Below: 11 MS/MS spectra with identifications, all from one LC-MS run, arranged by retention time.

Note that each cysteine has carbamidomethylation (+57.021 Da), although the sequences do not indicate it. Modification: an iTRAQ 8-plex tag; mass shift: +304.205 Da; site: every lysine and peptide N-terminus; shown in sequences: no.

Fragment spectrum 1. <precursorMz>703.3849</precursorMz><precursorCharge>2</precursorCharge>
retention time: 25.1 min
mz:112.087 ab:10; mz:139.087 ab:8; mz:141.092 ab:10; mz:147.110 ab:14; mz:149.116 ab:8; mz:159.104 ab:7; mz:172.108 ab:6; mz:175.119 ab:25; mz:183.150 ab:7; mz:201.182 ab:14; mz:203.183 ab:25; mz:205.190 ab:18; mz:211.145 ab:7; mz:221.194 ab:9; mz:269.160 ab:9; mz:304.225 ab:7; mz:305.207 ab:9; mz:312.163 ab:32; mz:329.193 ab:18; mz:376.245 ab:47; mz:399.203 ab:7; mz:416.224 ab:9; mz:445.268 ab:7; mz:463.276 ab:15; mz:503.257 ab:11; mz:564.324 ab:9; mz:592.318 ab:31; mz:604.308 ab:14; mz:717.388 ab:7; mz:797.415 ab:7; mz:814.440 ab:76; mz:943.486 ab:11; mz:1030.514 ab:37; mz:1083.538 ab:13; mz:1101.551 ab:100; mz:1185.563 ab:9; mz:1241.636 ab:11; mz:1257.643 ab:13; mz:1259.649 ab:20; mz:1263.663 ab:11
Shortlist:
1) ASEPLTSSPGR [firm]
Explained intensity: 54%
Ions assigned: imm(R-NH3) (112.087), y1 (175.119), int PL-CO (183.150), int PL (211.145), y3-NH3 (312.163), y3 (329.193), b1 (376.245), y4 (416.224), b2-H2O (445.268), b2 (463.276), y5 (503.257), a3 (564.324), b3 (592.318), y6 (604.308), y7 (717.388), y8-NH3 (797.415), y8 (814.440), y9 (943.486), y10 (1030.514)

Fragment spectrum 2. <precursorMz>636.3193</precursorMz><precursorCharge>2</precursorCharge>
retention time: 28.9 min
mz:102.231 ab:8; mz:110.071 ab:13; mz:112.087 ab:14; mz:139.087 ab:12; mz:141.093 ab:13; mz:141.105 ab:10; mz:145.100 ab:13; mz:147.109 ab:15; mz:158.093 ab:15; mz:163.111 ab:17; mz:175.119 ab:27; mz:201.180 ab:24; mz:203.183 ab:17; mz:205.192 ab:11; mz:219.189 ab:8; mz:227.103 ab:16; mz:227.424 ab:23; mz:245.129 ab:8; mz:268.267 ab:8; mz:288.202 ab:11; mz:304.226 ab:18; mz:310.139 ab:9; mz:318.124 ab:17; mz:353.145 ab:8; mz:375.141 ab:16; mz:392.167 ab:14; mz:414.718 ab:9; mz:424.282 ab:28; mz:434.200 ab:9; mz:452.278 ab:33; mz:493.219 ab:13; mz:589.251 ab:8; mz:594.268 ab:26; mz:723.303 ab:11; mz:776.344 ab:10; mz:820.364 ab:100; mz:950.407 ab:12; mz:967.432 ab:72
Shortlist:
1) FPETTGCR [firm]
Explained intensity: 47%
Ions assigned: imm(R-NH3) (112.087), y1-NH3 (158.093), y1 (175.119), int PE (227.103), y2-NH3 (318.124), y3-NH3 (375.141), y3 (392.167), a1 (424.282), b1 (452.278), y4 (493.219), y5 (594.268), y6 (723.303), y7 (820.364)

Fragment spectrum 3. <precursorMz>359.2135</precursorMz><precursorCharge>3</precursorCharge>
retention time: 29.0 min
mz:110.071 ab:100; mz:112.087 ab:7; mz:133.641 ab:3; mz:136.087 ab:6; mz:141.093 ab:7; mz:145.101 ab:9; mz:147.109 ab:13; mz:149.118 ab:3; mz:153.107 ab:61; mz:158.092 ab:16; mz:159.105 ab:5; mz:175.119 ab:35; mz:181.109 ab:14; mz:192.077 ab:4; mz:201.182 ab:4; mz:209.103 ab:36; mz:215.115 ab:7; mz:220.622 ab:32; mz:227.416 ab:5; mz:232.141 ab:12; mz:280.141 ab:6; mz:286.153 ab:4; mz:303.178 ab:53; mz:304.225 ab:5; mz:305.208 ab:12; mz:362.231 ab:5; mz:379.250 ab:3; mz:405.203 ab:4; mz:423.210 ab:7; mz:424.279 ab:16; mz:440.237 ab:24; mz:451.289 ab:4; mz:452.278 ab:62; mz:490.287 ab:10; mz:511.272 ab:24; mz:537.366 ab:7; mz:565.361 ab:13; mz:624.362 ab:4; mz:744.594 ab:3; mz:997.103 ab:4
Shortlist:
1) FLAHAGR [firm]
Explained intensity: 71%
Ions assigned: imm(H) (110.071), imm(R-NH3) (112.087), y1-NH3 (158.092), y1 (175.119), int AH-CO (181.109), int AH (209.103), y2-NH3 (215.115), y4²⁺ (220.622), y2 (232.141), int AHA (280.141), y3-NH3 (286.153), y3 (303.178), y4-NH3 (423.210), y4 (440.237), b1 (452.278), y5 (511.272), a2 (537.366), b2 (565.361), y6 (624.362)

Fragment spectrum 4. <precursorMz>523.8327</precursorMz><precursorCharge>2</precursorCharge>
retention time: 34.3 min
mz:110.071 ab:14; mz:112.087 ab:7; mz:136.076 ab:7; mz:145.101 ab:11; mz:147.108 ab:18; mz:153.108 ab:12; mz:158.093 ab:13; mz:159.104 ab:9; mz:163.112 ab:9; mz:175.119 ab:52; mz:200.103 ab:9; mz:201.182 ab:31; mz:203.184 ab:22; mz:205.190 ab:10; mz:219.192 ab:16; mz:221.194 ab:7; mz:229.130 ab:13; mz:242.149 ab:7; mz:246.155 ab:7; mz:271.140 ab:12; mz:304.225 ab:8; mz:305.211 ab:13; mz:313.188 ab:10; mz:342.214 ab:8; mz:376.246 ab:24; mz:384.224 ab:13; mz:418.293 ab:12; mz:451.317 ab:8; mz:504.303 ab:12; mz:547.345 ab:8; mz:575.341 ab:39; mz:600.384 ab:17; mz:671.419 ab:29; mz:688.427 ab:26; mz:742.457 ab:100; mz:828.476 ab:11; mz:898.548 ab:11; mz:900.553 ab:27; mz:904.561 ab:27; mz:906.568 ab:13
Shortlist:
1) AAGALLAR [firm]
Explained intensity: 42%
Ions assigned: imm(R-NH3) (112.087), y1-NH3 (158.093), y1 (175.119), int AGA (200.103), y2-NH3 (229.130), int GAL (242.149), y2 (246.155), intact tag (305.211), int AGAL (313.188), y3-NH3 (342.214), b1 (376.246), b3 (504.303), a4 (547.345), b4 (575.341), y6 (600.384), y7 (671.419), b5 (688.427)

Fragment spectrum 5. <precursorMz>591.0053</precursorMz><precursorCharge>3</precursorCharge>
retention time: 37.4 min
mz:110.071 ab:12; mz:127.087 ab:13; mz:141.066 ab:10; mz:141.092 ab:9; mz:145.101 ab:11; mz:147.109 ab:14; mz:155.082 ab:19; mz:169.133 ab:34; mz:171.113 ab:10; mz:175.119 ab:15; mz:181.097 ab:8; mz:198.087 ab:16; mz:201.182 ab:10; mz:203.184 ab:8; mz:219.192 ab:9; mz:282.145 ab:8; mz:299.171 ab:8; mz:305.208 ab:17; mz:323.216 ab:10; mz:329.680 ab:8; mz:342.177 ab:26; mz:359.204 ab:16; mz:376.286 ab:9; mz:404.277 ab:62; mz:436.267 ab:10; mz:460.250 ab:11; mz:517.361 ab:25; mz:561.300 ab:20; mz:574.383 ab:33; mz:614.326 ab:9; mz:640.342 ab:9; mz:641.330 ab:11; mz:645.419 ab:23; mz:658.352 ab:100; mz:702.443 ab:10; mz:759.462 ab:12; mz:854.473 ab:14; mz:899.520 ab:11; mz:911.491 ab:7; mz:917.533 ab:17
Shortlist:
1) VLGAGGTGPVPTTPSR [firm]
Explained intensity: 72%
Ions assigned: int GP-CO (127.087), int GP (155.082), int LG (171.113), y1 (175.119), int LGAG (299.171), y6²⁺ (329.680), y3-NH3 (342.177), y3 (359.204), a1 (376.286), b1 (404.277), y4 (460.250), b2 (517.361), y5 (561.300), b3 (574.383), y6-H2O (640.342), y6-NH3 (641.330), b4 (645.419), y6 (658.352), b5 (702.443), b6 (759.462), y8 (854.473), b8-H2O (899.520), y9 (911.491), b8 (917.533)

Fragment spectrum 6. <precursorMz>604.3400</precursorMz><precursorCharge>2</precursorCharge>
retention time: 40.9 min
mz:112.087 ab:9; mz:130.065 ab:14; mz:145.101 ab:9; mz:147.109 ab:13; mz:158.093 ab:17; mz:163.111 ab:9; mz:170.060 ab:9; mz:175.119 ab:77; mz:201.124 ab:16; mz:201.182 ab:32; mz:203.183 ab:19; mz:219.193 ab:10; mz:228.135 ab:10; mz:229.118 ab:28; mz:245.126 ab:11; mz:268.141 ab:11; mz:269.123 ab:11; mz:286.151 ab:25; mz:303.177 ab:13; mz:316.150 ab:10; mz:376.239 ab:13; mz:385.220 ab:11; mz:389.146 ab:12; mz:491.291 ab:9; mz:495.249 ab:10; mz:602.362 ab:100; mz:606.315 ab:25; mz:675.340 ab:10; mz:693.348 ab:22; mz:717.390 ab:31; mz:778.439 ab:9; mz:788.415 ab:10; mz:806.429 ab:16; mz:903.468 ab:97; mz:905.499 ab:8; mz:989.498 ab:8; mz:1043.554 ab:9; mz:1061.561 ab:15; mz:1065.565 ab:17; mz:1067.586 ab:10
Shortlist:
1) WDSLVQR [firm]
Explained intensity: 54%
Ions assigned: imm(R-NH3) (112.087), y1-NH3 (158.093), y1 (175.119), int SL (201.124), int VQ (228.135), y2-NH3 (286.151), y2 (303.177), int DSL (316.150), y3-NH3 (385.220), b1 (491.291), y5 (602.362), b2 (606.315), b3-H2O (675.340), b3 (693.348), y6 (717.390), a4 (778.439), b4-H2O (788.415), b4 (806.429), b5 (905.499)

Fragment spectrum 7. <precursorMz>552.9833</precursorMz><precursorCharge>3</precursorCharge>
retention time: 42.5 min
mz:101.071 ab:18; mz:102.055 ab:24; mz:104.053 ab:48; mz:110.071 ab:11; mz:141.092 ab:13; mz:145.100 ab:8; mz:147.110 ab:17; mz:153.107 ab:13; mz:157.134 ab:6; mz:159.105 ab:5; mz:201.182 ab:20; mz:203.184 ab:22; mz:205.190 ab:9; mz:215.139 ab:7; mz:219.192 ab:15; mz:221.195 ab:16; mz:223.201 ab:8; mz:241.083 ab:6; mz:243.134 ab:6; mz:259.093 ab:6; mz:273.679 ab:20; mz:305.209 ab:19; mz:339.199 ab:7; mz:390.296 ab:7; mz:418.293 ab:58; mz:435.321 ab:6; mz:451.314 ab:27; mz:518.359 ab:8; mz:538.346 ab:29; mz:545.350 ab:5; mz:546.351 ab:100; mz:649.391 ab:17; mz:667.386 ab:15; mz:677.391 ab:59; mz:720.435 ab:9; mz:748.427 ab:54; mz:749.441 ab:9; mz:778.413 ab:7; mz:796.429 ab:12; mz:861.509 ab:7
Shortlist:
1) LQMAIEESK [firm]
Explained intensity: 69%
Ions assigned: imm(Q) (101.071), imm(E) (102.055), imm(M) (104.053), intact tag (305.209), a1 (390.296), b1 (418.293), y1 (451.314), a2 (518.359), y2 (538.346), b2 (546.351), a3 (649.391), y3 (667.386), b3 (677.391), a4 (720.435), b4 (748.427), y4-H2O (778.413), y4 (796.429), b5 (861.509)

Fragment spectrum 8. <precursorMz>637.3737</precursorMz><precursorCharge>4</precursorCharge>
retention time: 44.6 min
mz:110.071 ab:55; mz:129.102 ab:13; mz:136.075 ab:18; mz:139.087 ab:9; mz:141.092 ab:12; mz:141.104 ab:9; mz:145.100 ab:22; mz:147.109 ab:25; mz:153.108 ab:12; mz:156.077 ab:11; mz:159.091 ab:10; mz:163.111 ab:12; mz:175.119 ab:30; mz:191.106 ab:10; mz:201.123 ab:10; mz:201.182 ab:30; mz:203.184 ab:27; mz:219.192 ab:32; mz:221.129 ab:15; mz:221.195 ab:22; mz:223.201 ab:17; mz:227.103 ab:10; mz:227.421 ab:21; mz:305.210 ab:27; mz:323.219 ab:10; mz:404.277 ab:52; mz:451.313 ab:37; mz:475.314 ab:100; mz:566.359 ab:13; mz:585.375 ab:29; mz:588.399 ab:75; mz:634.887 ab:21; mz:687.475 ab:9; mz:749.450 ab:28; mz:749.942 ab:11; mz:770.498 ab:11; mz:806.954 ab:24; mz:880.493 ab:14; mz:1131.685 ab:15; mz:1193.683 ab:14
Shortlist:
1) VALVTFNSAAHNKPSLIR [good]
Explained intensity: 50%
Ions assigned: imm(H) (110.071), y1 (175.119), int VT (201.123), intact tag (305.210), b1 (404.277), b2 (475.314), y7²⁺ (566.359), y5 (585.375), b3 (588.399), y8²⁺ (634.887), b4 (687.475), y11²⁺ (749.450), b5-H2O (770.498)

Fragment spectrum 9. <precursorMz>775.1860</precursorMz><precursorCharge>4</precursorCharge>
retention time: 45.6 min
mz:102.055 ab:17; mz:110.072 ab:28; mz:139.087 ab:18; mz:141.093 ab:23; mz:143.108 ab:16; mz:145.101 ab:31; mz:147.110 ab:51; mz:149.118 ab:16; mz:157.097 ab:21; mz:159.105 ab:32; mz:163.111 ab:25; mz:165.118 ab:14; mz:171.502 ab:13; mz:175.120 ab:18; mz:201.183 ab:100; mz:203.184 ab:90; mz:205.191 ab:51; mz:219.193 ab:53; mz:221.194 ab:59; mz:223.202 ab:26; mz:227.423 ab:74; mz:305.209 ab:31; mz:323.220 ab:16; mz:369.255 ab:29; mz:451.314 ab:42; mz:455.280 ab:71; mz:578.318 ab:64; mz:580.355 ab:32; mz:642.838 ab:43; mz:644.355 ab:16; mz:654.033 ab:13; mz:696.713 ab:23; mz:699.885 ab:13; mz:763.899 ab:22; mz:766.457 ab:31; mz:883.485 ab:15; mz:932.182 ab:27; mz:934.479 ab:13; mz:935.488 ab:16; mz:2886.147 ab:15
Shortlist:
1) KGDMDELEKEMLSVEK [firm]
Explained intensity: 31%
Ions assigned: imm(E) (102.055), intact tag (305.209), b1²⁺ (369.255), y1 (451.314), b3²⁺ (455.280), b5²⁺ (578.318), y2 (580.355), b6²⁺ (642.838), b10³⁺ (696.713), b8²⁺ (763.899), y4 (766.457)

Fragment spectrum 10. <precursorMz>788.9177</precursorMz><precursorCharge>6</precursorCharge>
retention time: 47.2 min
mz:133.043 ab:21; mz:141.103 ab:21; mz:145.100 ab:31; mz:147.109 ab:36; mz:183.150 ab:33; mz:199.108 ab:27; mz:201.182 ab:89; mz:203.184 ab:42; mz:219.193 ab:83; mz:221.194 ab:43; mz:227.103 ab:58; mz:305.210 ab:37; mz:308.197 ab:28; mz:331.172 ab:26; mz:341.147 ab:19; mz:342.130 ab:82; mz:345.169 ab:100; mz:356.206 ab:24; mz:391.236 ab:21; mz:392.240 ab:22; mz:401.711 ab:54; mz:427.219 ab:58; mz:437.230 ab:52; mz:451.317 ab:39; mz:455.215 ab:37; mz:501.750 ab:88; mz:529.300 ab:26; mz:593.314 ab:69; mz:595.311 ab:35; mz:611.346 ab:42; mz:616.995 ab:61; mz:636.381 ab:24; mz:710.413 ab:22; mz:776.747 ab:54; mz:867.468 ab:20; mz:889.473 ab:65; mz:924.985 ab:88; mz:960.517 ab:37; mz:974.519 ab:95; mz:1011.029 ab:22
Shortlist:
1) SHCIAEIDKDAVPENLPPLTADFAEDKEVCK [firm]
Explained intensity: 62%
Ions assigned: imm(C(cam)) (133.043), int PE-CO (199.108), int PE (227.103), intact tag (305.210), int LPP (308.197), int PEN (341.147), b3²⁺ (345.169), b1 (392.240), b4²⁺ (401.711), b5²⁺ (437.230), y1 (451.317), b6²⁺ (501.750), b2 (529.300), b10³⁺ (593.314), y2 (611.346), b11³⁺ (616.995), y5²⁺ (636.381), y3 (710.413), y15³⁺ (776.747), y9²⁺ (867.468), b10²⁺ (889.473), b11²⁺ (924.985), b12²⁺ (974.519), y12²⁺ (1011.029)

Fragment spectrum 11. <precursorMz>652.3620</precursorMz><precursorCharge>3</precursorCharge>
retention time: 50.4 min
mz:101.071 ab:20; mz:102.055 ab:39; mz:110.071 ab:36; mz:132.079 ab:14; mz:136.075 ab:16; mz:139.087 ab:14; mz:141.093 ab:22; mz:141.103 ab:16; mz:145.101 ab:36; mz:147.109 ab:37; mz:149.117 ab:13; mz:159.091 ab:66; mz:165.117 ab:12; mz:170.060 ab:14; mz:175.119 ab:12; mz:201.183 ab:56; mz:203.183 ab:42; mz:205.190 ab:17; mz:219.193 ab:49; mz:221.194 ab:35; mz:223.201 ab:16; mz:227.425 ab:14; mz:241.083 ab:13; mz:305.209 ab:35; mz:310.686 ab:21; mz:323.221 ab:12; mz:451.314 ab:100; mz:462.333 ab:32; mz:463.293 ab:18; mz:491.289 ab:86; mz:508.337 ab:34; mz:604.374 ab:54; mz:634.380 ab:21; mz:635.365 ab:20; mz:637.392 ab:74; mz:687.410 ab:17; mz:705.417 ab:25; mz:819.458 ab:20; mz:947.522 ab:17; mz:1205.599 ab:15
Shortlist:
1) WLTNQEEIWK [firm]
Explained intensity: 50%
Ions assigned: imm(Q) (101.071), imm(E) (102.055), imm(W) (159.091), intact tag (305.209), y2-NH3²⁺ (310.686), y1 (451.314), a1 (463.293), b1 (491.289), b2 (604.374), y2 (637.392), b3-H2O (687.410), b3 (705.417), b4 (819.458), b5 (947.522), b7 (1205.599)

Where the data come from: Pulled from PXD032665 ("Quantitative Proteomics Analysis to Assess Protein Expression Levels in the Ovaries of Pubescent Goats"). Sample: Capra hircus. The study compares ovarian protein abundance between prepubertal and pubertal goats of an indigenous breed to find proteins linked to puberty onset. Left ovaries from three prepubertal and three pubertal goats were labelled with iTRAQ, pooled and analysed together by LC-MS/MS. The sample: strain: Anhui white goat; material: ovary; itraq mix: prepubertal and pubertal ovaries. Protease: trypsin. What were the spectra measured on? Q Exactive HF.